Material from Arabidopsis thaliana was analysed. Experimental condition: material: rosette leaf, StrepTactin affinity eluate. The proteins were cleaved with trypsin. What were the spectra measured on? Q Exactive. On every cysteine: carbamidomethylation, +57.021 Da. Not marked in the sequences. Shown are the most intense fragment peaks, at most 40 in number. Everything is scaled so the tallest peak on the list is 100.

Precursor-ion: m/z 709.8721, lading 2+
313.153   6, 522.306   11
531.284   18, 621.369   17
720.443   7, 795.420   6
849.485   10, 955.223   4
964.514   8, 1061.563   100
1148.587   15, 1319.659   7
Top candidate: VGNSPDEVVSFLR
Confidence: 0.99
Modified residues: none; Molecular formula: C62H99N17O21; Error: +6.7 ppm; Explained intensity: 92%; Bond coverage: 8 of 12
Peaks accounted for:
313.153   6 "unknown", 522.306   11 "y4"
531.284   18 "y9²⁺", 621.369   17 "y5"
720.443   7 "y6", 795.420   6 "unknown"
849.485   10 "y7", 955.223   4 "unknown"
964.514   8 "y8", 1061.563   100 "y9"
1148.587   15 "y10", 1319.659   7 "y12"